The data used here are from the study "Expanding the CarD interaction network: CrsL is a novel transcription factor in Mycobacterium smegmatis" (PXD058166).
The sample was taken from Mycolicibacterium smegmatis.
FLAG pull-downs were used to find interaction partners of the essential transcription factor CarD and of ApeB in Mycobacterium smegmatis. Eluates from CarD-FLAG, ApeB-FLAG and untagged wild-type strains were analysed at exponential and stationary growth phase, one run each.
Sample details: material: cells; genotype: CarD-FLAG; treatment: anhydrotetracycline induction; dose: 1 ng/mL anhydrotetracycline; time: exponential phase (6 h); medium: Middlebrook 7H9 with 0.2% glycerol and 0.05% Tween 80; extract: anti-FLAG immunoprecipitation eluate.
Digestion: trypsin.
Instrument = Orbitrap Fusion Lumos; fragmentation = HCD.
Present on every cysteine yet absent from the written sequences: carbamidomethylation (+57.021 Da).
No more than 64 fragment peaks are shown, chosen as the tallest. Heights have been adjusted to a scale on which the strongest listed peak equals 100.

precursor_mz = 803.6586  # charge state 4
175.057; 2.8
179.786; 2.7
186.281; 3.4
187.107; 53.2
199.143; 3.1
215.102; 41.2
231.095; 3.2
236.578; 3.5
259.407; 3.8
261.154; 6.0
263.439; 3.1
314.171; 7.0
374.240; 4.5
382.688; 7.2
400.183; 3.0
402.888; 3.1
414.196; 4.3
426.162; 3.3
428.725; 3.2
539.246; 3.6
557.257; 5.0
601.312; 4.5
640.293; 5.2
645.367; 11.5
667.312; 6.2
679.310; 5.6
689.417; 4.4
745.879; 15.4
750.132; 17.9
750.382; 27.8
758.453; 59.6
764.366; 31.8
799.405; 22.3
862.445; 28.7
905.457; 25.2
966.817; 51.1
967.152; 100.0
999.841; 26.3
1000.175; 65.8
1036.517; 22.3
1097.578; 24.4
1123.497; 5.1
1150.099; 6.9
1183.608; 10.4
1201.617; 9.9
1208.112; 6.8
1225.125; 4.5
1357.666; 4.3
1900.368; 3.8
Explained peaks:
  967.152 y25+++ 13C
  1000.175 y26+++ 13C
  187.107 a2
  966.817 y25+++
  215.102 b2
  764.366 y6
  750.382 y26++++ 13C
  999.841 y26+++
  799.405 p-NH3++++
  1036.517 y17++
  750.132 y26++++
  382.688 y6++
  314.171 b3
  1150.099 y19++
  667.312 y5
  679.310 y11++
  1123.497 y9
  414.196 int(VGQE)
Matches:
- DVVGQEGLDKVFQVLRAPHTEEPTNW[Trp->Kynurenin]SR [35%]
Neutral mass: 3210.605 Da